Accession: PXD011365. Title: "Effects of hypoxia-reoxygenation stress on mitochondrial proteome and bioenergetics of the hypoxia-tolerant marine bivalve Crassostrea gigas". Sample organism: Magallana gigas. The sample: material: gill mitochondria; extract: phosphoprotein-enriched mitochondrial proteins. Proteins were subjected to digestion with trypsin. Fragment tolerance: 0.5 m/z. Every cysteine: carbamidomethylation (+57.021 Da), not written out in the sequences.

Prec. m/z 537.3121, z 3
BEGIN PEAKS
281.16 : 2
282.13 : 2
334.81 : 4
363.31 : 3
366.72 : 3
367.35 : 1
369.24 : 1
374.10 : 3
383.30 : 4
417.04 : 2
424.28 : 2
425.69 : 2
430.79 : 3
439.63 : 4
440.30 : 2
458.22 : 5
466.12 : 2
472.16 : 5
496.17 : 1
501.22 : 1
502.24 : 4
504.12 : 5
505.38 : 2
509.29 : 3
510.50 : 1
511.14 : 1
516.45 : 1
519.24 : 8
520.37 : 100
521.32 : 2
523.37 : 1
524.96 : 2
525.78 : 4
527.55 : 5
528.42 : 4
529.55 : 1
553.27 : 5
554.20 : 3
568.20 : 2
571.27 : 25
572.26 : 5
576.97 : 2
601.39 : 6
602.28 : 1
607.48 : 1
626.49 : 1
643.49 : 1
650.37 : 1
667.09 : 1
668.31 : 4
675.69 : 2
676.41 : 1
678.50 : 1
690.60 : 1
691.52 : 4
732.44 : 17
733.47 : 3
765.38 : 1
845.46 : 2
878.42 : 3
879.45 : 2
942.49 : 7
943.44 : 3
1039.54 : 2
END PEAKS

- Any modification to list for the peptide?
  Modifications to report: none.

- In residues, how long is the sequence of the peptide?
  14 residues in total.

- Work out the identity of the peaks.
  y5 601.39, y6 732.44, y6^2+ 366.72, y7 845.46, y8 942.49, y9^2+ 520.37, y10^2+ 576.97, y12^2+ 691.52, b4 458.22, b5 571.27, b6 668.31, b7^2+ 383.30, b8 878.42, b5-18 553.27, b8-18^2+ 430.79, b5 iso1 572.26, y5 iso1 602.28, y6 iso1 733.47, b8 iso1 879.45, y8 iso1 943.44

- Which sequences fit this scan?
  IDTQLPPLMEIVLK
P(correct): 99%
Runners-up: none